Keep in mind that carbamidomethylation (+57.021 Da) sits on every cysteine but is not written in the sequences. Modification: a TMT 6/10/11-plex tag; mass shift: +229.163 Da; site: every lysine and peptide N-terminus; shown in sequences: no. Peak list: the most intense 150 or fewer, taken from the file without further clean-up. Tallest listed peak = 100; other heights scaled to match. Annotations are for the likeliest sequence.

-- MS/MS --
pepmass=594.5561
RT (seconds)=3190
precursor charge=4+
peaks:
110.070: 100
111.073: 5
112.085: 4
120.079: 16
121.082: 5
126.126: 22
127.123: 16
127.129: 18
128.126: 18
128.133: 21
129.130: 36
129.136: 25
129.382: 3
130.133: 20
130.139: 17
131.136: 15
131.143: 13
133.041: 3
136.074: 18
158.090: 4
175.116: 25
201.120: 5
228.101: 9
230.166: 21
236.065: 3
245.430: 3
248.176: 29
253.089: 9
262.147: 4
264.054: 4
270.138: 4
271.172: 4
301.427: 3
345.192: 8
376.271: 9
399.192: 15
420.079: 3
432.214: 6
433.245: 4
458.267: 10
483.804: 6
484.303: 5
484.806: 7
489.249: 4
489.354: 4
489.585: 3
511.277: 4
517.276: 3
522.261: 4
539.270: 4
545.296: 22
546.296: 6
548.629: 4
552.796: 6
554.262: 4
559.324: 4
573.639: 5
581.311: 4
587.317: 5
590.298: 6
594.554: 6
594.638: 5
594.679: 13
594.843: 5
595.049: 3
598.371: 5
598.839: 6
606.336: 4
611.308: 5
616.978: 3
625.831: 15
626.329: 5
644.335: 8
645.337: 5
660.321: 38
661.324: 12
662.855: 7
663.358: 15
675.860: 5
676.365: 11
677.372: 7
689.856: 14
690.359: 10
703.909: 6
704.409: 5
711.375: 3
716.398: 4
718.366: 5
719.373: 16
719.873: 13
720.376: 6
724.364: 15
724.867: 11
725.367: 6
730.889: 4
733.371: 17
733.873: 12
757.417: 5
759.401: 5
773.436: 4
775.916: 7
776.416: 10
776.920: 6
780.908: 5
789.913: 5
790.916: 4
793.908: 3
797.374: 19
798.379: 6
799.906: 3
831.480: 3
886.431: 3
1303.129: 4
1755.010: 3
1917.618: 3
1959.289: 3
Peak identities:
175.116 → y1 +R
432.214 → y3 +QE
545.296 → y4 +L
660.321 → y5 +D
797.374 → y6 +H
399.192 → y6(2+)
345.192 → b1 +D
587.317 → b3 +LE
644.335 → b4 +G
757.417 → b5 +L
625.831 → b9(2+)
689.856 → b10(2+) +Q
733.371 → b11(2+) +S
489.249 → b11(3+)
789.913 → b12(2+) +L
158.090 → y1-NH3
886.431 → y15-NH3(2+)
517.276 → b7-NH3(2+)
552.796 → b8-NH3(2+)
724.364 → b11-H2O(2+)
780.908 → b12-H2O(2+)
559.324 → a3
590.298 → precursor-NH3(4+)
594.554 → precursor(4+)
201.120 → int. SL
253.089 → int. HD
110.070 → H immonium
112.085 → R-NH3 immonium
230.166 → tag ion
126.126 → reporter
127.123 → reporter
127.129 → reporter
128.126 → reporter
128.133 → reporter
129.130 → reporter
129.136 → reporter
130.133 → reporter
130.139 → reporter
131.136 → reporter
131.143 → reporter
111.073 → H immonium 13C
489.585 → b11(3+) 13C
546.296 → y4 13C
626.329 → b9(2+) 13C
645.337 → b4 13C
661.324 → y5 13C
690.359 → b10(2+) 13C
724.867 → b11-H2O(2+) 13C
725.367 → b11-H2O(2+) 13C2
733.873 → b11(2+) 13C
798.379 → y6 13C
Best candidate: DLEGLHRAEQSLHDLQER
ID confidence: almost certain
Lower-ranked matches: none close
Chemical formula: C97[13C]4H164N31[15N]O34
Theoretical neutral mass: 2374.2192 Da
Precursor mass error: -10.1 ppm
Intensity explained: 64%
From protein: Stromal interaction molecule 1 (Stim1, P70302)
Position in protein: 247-264
Protein's organism: Mus musculus
Stretches of unproven order: L2-E3, H6-E9, Q16-E17

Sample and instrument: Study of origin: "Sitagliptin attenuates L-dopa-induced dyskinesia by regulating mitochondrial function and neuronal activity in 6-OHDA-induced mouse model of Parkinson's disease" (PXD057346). Sample source (organism): Mus musculus. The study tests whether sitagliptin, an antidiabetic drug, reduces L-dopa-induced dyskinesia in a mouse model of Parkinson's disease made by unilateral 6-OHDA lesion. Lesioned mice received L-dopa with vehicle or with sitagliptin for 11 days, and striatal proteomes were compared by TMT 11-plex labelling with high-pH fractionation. Sample details: run type: fraction series; material: striatum; mixed conditions: vehicle + L-dopa and sitagliptin + L-dopa; fraction: fraction 07. The enzyme used for digestion was trypsin. Instrument and fragmentation method: Orbitrap Exploris 240, HCD.